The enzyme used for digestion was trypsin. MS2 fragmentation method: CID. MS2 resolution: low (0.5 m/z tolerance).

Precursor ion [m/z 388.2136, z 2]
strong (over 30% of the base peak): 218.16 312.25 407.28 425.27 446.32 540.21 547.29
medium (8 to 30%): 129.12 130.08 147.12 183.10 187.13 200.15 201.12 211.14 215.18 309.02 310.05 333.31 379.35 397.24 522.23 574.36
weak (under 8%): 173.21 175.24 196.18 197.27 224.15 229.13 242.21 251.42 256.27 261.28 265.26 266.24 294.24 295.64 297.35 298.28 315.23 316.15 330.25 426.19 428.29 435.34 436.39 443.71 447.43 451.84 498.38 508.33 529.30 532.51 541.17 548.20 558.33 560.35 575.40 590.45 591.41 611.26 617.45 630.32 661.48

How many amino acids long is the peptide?
Number of residues: 7.

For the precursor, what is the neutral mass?
The m/z less the proton mass (1.00728), all multiplied by 2, is 774.413 Da.

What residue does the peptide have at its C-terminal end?
K = lysine.

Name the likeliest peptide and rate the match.
EVTLDAK, near certain, 99%

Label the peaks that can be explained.
218.16	y2
547.29	y5
425.27	b4-H2O
446.32	y4
312.25	b3-H2O
540.21	b5-H2O
147.12	y1
211.14	b2-H2O
379.35	p-H2O^2
129.12	y1-H2O
333.31	y3
200.15	y2-H2O
611.26	b6-H2O
558.33	b5
229.13	b2
548.20	y5 M+1
529.30	y5-H2O
428.29	y4-H2O
330.25	b3
541.17	b5-H2O M+1
426.19	b4-H2O M+1
447.43	y4 M+1

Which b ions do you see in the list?
b2, b3 and b5.

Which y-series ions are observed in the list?
y1, y2, y3, y4 and y5.